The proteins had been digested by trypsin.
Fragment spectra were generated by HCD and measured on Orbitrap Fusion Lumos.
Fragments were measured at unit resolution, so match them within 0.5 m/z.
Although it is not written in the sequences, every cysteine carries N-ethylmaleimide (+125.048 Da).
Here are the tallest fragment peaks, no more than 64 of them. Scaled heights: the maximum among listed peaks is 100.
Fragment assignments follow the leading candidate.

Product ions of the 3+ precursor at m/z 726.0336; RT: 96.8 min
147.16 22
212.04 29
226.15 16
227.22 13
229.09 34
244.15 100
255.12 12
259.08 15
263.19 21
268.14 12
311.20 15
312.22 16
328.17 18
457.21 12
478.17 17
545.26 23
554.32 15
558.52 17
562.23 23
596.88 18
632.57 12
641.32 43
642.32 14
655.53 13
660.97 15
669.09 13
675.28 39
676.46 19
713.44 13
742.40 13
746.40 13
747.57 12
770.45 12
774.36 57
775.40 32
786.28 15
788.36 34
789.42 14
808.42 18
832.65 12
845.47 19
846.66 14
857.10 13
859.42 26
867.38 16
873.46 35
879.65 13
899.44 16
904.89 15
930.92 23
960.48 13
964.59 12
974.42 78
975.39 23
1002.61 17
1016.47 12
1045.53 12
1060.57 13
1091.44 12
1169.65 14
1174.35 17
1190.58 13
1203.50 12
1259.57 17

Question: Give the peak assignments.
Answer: 147.16 = y1; 226.15 = y2-H2O; 229.09 = y4^2; 244.15 = y2; 328.17 = b3; 457.21 = y4; 554.32 = y5; 562.23 = b5; 641.32 = y6; 642.32 = y6 M+1; 675.28 = b6; 676.46 = b6 M+1; 746.40 = a7; 774.36 = b7; 775.40 = b7 M+1; 788.36 = y7; 789.42 = y7 M+1; 808.42 = y15^2; 845.47 = a8; 873.46 = b8; 899.44 = y8-H2O; 974.42 = y9; 975.39 = y9 M+1; 1002.61 = b9; 1045.53 = y10; 1259.57 = b12

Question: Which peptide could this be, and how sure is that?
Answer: TPESFIVVEEAGEFSPNVPK
Probability correct: 99%

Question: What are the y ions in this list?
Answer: y1, y2, y4, y5, y6, y7, y9, y10 and y15.

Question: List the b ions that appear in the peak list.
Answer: b3, b5, b6, b7, b8, b9 and b12.

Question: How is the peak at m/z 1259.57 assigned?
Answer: The ion b12 gives the peak at m/z 1259.57; it corresponds to the first 12 residues (TPESFIVVEEAG), charge 1+.

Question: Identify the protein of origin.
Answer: Tyrosine-protein phosphatase non-receptor type 22 (PTPN22, Q9Y2R2, Homo sapiens), residues 621 to 640.